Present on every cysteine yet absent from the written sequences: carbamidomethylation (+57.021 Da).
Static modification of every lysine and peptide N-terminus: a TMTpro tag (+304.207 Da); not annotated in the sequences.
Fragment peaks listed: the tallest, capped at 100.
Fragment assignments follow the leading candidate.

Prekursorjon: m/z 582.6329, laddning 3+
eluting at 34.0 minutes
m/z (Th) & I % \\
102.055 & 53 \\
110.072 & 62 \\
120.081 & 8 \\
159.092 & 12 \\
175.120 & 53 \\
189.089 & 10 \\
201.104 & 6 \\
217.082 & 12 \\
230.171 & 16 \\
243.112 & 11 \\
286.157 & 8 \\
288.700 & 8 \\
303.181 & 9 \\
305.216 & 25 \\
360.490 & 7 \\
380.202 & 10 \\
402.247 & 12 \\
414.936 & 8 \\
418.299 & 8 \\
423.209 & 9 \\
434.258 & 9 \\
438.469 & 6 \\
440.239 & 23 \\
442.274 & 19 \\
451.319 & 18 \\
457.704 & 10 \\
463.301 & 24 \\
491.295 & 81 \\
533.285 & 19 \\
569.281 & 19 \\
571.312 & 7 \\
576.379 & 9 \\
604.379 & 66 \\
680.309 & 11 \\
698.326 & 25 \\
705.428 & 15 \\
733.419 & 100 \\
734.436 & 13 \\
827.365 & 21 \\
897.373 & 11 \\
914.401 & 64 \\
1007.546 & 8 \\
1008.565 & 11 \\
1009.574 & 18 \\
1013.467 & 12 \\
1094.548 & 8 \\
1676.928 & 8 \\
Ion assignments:
- 102.055: Imm-E
- 110.072: Imm-H
- 159.092: Imm-W
- 175.120: y1+
- 189.089: int SE-CO
- 217.082: int SE
- 303.181: y2+
- 305.216: intact tag
- 423.209: y3-NH3+
- 440.239: y3+
- 457.704: y7++
- 463.301: a1+
- 491.295: b1+
- 569.281: y4+
- 576.379: a2+
- 604.379: b2+
- 680.309: y5-H2O+
- 698.326: y5+
- 705.428: a3+
- 733.419: b3+
- 827.365: y6+
- 897.373: y7-NH3+
- 914.401: y7+
- 1013.467: y8+
Ranked matches:
* WLEVSEEEHQR: confident, 99%
PTMs: only the fixed ones
Theoretical neutral mass: 1744.8705 Da
Source protein: Ribosome biogenesis protein BOP1 (Bop1, P97452)
Organism: Mus musculus
Measured neutral mass: 1744.877 Da
Order taken from the database: none

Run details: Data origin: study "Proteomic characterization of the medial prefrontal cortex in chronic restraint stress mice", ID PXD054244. Biological source: Mus musculus. Sample details: material: medial prefrontal cortex. The proteins had been digested by trypsin. Measurements were performed with Orbitrap Fusion Lumos as the instrument.